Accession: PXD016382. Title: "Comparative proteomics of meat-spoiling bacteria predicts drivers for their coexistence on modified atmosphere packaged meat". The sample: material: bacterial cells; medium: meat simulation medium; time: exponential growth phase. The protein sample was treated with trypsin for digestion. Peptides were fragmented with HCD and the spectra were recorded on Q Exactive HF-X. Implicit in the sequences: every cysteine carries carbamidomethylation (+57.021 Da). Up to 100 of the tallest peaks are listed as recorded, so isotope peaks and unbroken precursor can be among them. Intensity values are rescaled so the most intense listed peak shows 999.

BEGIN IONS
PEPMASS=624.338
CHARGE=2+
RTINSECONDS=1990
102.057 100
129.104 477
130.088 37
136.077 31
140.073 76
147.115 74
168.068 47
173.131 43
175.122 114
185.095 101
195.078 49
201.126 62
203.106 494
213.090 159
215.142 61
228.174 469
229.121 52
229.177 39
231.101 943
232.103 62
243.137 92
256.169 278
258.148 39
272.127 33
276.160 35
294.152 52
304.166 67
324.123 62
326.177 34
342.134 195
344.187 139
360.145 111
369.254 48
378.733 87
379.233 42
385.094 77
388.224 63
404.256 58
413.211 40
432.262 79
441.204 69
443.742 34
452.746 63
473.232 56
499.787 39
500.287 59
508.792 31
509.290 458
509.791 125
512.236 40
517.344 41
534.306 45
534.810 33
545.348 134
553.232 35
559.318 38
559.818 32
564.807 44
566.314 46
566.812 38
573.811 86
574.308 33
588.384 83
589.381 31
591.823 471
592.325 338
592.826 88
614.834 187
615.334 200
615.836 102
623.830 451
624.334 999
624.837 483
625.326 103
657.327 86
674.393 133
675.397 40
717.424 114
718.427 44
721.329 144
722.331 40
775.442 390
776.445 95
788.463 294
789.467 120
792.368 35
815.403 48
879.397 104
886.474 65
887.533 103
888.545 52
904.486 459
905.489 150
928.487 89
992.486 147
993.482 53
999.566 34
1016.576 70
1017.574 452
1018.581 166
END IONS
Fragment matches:
y1 175.122
y2 304.166
y3 432.262
y4 545.348
y5 674.393
y6 775.442
y6++ 388.224
y7 904.486
y7++ 452.746
y8 1017.574
y8++ 509.290
y9++ 573.811
b2 231.101
b3 344.187
b4 473.232
y7-H2O 886.474
y7-H2O++ 443.742
y8-H2O 999.566
y8-H2O++ 500.287
y9-H2O++ 564.807
b2-H2O 213.090
b3-H2O 326.177
a2 203.106
parent-H2O++ 615.334
parent++ 624.334
internal EI-CO 215.142
internal EI 243.137
internal KE 258.148
immonium E 102.057
b2 isotope 232.103
y8++ isotope 509.791
y9++ isotope 574.308
parent-H2O++ isotope 615.836
parent++ isotope 624.837
y5 isotope 675.397
y6 isotope 776.445
y7 isotope 905.489
y8 isotope 1018.581
Candidate sequences: {"TEIETELKER": 0.99}
PTMs: none
Theoretical neutral mass: 1246.6405 Da
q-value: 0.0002
Protein match: Ribonuclease Y (rny, A0AAW8RCZ2)
Taxon: Carnobacterium divergens
Observed mass: 1246.661 Da
Likely co-fragmented peptide: ETEVAEALKEK (2+, m/z 623.84): y1 147.115, y2 276.160, b3 360.145, y3 404.256, y4 517.344, y5 588.384, y6 717.424, y7 788.463, y8 887.533, y9 1016.576